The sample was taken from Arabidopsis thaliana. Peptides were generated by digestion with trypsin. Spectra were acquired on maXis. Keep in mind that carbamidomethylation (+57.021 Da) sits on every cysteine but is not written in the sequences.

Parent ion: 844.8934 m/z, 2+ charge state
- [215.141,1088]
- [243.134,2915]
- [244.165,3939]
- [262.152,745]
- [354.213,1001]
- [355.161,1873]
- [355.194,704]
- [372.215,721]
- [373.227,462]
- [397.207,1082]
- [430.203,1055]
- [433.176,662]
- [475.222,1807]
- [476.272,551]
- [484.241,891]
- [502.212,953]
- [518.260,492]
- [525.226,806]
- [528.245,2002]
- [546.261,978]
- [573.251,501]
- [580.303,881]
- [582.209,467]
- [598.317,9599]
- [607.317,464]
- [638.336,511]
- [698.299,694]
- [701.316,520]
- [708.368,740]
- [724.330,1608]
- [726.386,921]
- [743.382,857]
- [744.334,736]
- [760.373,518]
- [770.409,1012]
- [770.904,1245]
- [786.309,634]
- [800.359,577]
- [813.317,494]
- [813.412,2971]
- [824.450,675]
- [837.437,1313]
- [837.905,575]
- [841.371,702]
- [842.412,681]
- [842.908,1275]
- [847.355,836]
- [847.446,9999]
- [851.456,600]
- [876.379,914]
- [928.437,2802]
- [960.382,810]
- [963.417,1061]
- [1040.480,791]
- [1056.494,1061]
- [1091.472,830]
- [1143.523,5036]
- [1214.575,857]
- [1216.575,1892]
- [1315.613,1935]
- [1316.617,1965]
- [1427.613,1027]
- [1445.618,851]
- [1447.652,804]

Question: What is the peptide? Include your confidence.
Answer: LEMTASQDSQPEQPK
Confidence in the match: near certain, 99%
Next best: none in contention

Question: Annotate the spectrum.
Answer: 215.141 [a2]; 243.134 [b2]; 244.165 [y2]; 354.213 [y3-H2O]; 355.161 [int(QPE)]; 355.194 [y3-NH3]; 433.176 [int(EMTA)]; 475.222 [b4]; 484.241 [y4-NH3]; 528.245 [b5-H2O]; 546.261 [b5]; 580.303 [y5-H2O]; 598.317 [y5]; 708.368 [y6-H2O]; 726.386 [y6]; 744.334 [b7-NH3]; 813.412 [y7]; 876.379 [b8]; 928.437 [y8]; 963.417 [b9]; 1056.494 [y9]; 1091.472 [b10]; 1143.523 [y10]; 1214.575 [y11]; 1315.613 [y12]; 1316.617 [y12 isotope]; 1427.613 [b13-H2O]; 1445.618 [b13]

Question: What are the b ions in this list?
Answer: b2, b4, b5, b8, b9, b10 and b13.

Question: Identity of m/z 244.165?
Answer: That's y2 at m/z 244.165, in other words the last 2 residues (PK), charge 1+.

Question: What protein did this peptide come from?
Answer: Golgin candidate 5 (GC5, Q0WVL7), residues 181 to 195 (not unique: other genes encoding it, 3).